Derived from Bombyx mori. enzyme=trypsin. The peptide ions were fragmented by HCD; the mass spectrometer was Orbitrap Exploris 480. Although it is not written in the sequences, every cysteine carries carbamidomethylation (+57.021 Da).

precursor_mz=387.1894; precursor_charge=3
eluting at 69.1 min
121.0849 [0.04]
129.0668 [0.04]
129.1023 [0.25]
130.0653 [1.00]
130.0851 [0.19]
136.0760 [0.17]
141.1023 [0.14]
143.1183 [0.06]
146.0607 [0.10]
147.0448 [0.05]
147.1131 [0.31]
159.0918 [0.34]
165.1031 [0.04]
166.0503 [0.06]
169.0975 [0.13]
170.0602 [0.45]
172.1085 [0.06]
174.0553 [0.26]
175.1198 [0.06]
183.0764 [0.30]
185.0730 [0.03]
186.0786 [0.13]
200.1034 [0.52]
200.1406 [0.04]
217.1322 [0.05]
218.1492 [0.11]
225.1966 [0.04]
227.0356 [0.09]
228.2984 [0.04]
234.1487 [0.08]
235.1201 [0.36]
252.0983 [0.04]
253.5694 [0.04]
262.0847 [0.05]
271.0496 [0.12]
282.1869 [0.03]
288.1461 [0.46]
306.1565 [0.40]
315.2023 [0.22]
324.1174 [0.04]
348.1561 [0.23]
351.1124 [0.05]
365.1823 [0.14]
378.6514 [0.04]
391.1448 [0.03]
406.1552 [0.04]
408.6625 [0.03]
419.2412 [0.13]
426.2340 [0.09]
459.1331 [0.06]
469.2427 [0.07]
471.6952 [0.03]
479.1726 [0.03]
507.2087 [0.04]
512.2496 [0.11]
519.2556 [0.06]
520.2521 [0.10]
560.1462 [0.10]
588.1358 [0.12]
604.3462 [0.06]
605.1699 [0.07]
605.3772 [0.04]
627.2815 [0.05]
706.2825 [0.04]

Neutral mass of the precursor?
1158.546 Da, which is the difference m/z − 1.00728 multiplied by 3.

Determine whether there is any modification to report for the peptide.
Yes, the peptide bears dioxidation on W8.

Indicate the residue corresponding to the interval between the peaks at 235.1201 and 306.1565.
The peaks are 71.0364 apart, matching alanine (A) with residue mass 71.0371.

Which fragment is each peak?
mz,ion
147.1131,y1 +K
365.1823,y2 +W(diox)
512.2496,y3 +F
627.2815,y4 +D
235.1201,b2 +HP
306.1565,b3 +A
419.2412,b4 +L
129.1023,y1-H2O
130.0851,y1-NH3
348.1561,y2-NH3
288.1461,b3-H2O
159.0918,W immonium

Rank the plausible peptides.
HPALNDFW(diox)K
Match confidence: 90%

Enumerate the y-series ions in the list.
y1, y2, y3 and y4.

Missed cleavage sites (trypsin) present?
No, none.